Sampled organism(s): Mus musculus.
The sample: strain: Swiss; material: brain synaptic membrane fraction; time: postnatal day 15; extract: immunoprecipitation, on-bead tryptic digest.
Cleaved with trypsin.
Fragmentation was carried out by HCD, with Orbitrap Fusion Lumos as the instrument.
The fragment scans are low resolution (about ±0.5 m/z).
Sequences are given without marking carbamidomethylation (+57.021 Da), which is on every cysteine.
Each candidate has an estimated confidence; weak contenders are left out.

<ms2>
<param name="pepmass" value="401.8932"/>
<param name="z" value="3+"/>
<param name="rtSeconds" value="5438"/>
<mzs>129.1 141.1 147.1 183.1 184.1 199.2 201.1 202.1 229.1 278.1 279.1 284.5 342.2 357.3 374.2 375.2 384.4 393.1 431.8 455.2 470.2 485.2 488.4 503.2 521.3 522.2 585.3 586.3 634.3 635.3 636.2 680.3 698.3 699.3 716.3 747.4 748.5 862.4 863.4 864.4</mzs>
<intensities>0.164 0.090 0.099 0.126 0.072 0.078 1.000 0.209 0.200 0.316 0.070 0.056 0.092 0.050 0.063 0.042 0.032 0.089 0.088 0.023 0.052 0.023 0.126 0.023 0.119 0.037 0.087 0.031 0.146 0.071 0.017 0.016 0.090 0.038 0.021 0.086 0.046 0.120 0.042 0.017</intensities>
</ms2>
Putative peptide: DLLDIIKDMK
ID confidence: near certain, 99%
Mods: none; Elemental formula: C53H94N12O17S; Calculated monoisotopic mass: 1202.6581 Da; Bond coverage: 8 of 9; From protein: Small ribosomal subunit protein mS31 (Mrps31, Q61733); Location: 87-96
Peak assignments: y1 at 147.1 | y2 at 278.1 | y3 at 393.1 | y4 at 521.3 | y5 at 634.3 | y6 at 747.4 | y6 2+ at 374.2 | y7 at 862.4 | y7 2+ at 431.8 | y8 2+ at 488.4 | b2 at 229.1 | b3 at 342.2 | y1-H2O at 129.1 | y4-H2O at 503.2 | a2 at 201.1 | y4 M+1 at 522.2 | y5 M+1 at 635.3 | y6 M+1 at 748.5 | y7 M+1 at 863.4